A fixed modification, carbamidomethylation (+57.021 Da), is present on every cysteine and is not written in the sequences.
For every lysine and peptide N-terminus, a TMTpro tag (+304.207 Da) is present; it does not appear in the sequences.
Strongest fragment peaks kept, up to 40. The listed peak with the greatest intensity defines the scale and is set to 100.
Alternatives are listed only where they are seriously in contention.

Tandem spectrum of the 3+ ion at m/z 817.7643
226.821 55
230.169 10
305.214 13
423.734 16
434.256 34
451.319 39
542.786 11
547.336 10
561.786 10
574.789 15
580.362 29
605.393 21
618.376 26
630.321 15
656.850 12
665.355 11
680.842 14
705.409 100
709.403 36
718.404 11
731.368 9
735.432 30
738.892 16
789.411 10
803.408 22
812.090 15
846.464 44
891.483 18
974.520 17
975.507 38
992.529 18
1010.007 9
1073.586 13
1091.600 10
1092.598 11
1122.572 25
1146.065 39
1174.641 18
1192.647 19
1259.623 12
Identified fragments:
305.214 → whole tag
423.734 → y4++
434.256 → b1
451.319 → y1
547.336 → b2
561.786 → y6++
580.362 → y2
618.376 → b3
630.321 → y7++
665.355 → b9++
680.842 → y8++
705.409 → b4
709.403 → y3
738.892 → b10++
803.408 → b11++
812.090 → prec-NH3+++
846.464 → y4
891.483 → b5
974.520 → b6-H2O
975.507 → y5
992.529 → b6
1073.586 → b7-H2O
1091.600 → b7
1092.598 → b7 isotope
1122.572 → y6
1174.641 → b8-H2O
1192.647 → b8
1259.623 → y7
Shortlist: {"ELASWTVTHFEHEEK": "99%"}
Modifications: only the fixed ones
Error: -0.7 ppm
Backbone bonds with an ion: 14 of 14
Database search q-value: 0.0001
Source protein: Hemerythrin-like domain-containing protein (Bd3532, Q6MHK9)
Residues: 53-67
Neutral mass: 2450.271 Da
Stretches of unproven order: none

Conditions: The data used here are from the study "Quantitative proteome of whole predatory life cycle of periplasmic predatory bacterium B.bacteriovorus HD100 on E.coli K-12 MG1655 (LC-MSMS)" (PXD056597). Organism of origin: Bdellovibrio bacteriovorus HD100. Sample conditions: strain: HD100 and K-12 MG1655; material: cell pellet; genotype: wild type; medium: Ca/HEPES buffer. Protein digestion was performed with trypsin. Mass spectrometer used: Orbitrap Fusion Lumos.